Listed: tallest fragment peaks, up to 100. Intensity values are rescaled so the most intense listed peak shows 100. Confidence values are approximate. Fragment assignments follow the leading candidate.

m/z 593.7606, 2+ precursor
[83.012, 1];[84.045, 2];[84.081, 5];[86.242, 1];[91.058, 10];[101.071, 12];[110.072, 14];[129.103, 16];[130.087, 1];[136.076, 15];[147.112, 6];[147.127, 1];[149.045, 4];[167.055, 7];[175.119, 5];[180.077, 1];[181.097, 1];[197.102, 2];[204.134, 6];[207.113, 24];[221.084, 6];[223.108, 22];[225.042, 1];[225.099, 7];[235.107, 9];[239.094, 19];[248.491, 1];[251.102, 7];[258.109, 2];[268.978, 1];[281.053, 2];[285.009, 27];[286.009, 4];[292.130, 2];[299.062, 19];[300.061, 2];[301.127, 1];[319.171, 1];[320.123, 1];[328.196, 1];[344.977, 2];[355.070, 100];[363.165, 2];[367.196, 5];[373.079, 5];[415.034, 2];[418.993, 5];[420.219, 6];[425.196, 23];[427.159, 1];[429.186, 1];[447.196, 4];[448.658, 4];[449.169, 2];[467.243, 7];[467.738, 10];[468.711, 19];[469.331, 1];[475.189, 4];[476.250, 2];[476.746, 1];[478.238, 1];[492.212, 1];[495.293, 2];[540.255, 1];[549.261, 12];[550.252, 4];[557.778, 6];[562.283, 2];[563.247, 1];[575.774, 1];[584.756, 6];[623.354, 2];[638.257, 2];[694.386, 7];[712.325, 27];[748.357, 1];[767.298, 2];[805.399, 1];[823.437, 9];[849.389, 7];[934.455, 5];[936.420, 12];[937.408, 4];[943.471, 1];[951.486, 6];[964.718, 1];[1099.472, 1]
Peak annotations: 712.325 (y6), 425.196 (y7 2+), 223.108 (a2), 468.711 (y8 2+), 136.076 (imm(Y)), 110.072 (imm(H)), 549.261 (y5), 936.420 (y8), 849.389 (y7), 251.102 (b2), 420.219 (y4), 584.756 (parent-H2O 2+), 175.119 (y1), 475.189 (b4), 447.196 (a4), 638.257 (b5), 767.298 (b6), 84.045 (imm(E-H2O)), 320.123 (b3-H2O), 1099.472 (y9), 319.171 (y3)
Possible identities:
#1 SYSHYETGSR: confident, 99%
Modifications: none
Elemental formula: C50H71N15O19
Theoretical neutral mass: 1185.5051 Da
Precursor mass error: +1.3 ppm
Backbone bonds with an ion: 8 of 9
Observed mass: 1185.507 Da

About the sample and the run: Digest: trypsin.